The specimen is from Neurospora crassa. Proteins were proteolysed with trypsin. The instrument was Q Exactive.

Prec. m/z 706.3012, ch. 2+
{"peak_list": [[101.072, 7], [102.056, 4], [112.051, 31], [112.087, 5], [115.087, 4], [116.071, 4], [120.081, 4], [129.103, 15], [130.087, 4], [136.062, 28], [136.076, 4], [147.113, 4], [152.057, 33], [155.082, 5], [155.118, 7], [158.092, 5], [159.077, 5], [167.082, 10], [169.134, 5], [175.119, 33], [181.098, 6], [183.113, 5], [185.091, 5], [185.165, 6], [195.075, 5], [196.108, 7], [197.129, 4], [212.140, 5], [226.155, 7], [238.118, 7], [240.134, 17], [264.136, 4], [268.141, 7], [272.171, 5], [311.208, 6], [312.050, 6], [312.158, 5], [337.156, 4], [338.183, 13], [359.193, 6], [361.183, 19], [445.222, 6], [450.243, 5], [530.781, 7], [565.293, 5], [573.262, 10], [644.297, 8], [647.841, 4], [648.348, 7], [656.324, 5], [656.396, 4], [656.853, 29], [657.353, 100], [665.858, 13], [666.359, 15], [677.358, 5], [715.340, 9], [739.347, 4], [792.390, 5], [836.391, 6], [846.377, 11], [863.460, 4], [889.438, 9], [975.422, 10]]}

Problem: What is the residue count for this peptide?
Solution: Peptide length = 13 residues.

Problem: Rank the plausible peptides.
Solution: VGT(ph)VEMAAPDGER
Assignment confidence: 99%

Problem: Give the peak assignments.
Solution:
- 102.056: imm E
- 112.087: imm R-NH3
- 129.103: a2
- 158.092: y1-NH3
- 175.119: y1
- 240.134: b3-H3PO4
- 361.183: y3
- 573.262: y5
- 644.297: y6
- 715.340: y7
- 846.377: y8
- 975.422: y9